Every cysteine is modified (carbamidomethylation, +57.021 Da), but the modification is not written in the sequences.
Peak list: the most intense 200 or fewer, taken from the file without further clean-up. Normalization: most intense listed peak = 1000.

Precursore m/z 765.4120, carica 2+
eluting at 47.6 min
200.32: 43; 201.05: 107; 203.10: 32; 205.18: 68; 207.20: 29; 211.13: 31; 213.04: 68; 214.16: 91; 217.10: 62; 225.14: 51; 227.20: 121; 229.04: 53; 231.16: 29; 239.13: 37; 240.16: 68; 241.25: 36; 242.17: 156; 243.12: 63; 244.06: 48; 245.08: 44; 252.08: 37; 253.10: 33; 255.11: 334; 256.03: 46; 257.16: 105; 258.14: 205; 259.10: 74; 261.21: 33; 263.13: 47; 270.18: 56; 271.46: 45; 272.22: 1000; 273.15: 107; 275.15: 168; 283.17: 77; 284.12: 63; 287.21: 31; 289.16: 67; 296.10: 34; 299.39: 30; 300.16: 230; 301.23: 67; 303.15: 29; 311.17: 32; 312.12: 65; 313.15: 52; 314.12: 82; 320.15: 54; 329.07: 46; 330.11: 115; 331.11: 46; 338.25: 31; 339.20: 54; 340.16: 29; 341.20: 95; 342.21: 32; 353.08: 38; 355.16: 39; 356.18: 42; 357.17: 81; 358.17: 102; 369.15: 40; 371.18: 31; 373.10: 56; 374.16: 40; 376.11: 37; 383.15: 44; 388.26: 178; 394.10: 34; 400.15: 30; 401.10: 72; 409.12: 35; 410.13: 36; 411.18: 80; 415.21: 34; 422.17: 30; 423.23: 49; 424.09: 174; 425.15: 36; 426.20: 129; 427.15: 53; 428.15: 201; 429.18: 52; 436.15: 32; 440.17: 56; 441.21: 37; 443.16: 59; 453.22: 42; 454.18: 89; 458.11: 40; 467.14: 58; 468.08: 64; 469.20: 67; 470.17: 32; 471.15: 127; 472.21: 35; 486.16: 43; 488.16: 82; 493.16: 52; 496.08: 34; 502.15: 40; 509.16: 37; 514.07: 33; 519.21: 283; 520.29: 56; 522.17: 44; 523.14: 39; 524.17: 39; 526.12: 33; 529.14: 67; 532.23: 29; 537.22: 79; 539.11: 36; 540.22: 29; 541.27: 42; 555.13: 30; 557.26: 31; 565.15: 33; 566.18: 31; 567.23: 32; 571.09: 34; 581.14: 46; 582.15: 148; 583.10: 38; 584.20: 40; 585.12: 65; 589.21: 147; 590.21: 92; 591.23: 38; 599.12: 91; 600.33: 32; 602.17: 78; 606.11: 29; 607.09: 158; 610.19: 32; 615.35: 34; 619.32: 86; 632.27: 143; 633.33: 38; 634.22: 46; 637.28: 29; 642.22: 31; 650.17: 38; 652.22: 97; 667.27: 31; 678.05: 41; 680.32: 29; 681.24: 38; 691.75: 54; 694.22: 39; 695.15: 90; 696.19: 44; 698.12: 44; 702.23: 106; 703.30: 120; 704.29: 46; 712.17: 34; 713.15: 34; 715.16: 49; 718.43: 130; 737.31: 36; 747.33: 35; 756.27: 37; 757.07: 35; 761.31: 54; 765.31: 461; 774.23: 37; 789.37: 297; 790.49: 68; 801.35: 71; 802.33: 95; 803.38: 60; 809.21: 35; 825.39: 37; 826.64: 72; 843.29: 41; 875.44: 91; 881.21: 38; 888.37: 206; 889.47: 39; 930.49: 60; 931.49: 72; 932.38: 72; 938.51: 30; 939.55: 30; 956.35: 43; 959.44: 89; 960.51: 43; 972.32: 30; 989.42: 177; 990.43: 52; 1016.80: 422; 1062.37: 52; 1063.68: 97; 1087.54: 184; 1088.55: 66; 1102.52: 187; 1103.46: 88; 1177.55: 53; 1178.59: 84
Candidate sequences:
1. WIQLNNEIMIQK, confident
Elemental formula: C69H112N18O19S
Calculated monoisotopic mass: 1528.8072 Da
Precursor error: +1.5 ppm
Explained intensity: 22%
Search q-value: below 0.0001
Protein's organism: Bacillus subtilis
Stretches of unproven order: W1-I2, Q11-K12
Fragment annotation:
- 257.16: y2-18
- 272.22: a2
- 275.15: y2
- 300.16: b2
- 388.26: y3
- 400.15: a3
- 410.13: b3-18
- 411.18: b3-17
- 428.15: b3
- 429.18: b3+i
- 519.21: y4
- 520.29: y4+i
- 541.27: b4
- 632.27: y5
- 633.33: y5+i
- 637.28: b5-18
- 761.31: y6
- 875.44: y7
- 989.42: y8
- 990.43: y8+i
- 1102.52: y9
- 1103.46: y9+i

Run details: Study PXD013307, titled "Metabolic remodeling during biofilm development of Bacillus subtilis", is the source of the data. Origin (species): Bacillus subtilis subsp. subtilis NCIB 3610 = ATCC 6051 = DSM 10. The sample: strain: NCIB 3610; material: pellicle biofilm cells; time: 28 h. Digested with trypsin. Tandem mass spectra were obtained by HCD. Fragments were measured at unit resolution, so match them within 0.5 m/z.